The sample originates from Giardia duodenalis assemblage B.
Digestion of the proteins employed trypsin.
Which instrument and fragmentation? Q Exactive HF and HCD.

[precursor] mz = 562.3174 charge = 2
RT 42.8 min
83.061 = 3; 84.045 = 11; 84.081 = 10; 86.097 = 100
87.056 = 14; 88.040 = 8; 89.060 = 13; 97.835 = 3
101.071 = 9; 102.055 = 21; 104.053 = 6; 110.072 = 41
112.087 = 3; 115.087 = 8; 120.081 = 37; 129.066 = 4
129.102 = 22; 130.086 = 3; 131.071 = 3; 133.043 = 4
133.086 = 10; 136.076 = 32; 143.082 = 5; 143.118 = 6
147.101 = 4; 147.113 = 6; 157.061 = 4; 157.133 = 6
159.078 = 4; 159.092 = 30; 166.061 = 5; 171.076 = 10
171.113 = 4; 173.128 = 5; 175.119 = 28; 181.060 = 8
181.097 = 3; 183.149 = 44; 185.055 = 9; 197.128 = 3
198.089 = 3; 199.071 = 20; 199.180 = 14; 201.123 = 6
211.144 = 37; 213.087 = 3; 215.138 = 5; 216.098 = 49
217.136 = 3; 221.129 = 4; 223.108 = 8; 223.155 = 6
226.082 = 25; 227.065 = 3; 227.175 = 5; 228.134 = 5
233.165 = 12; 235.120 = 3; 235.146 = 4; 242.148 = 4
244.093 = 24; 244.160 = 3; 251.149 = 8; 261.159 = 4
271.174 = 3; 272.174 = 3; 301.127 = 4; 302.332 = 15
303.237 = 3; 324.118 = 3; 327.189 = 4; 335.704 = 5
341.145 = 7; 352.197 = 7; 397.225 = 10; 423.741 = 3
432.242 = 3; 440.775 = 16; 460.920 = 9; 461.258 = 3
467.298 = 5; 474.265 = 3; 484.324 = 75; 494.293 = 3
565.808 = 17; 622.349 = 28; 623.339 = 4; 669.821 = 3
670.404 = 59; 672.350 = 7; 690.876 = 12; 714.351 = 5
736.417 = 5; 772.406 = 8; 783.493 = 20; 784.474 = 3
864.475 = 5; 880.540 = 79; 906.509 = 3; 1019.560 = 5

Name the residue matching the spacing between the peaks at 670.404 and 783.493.
A difference of 113.089 is observed; it matches leucine or isoleucine (L/I), residue mass 113.084.

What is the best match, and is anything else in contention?
NEPLWPVIR, probability 99%

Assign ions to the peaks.
* 175.119 = y1+
* 484.324 = y4+
* 670.404 = y5+
* 335.704 = y5++
* 783.493 = y6+
* 880.540 = y7+
* 440.775 = y7++
* 244.093 = b2+
* 341.145 = b3+
* 271.174 = y2-NH3+
* 467.298 = y4-NH3+
* 327.189 = y5-NH3++
* 226.082 = b2-H2O+
* 227.065 = b2-NH3+
* 324.118 = b3-NH3+
* 87.056 = a1+
* 216.098 = a2+
* 183.149 = int PL-CO
* 197.128 = int PV
* 211.144 = int PL
* 397.225 = int PLW
* 84.045 = imm. E-H2O
* 86.097 = imm. L/I
* 102.055 = imm. E
* 112.087 = imm. R-NH3
* 159.092 = imm. W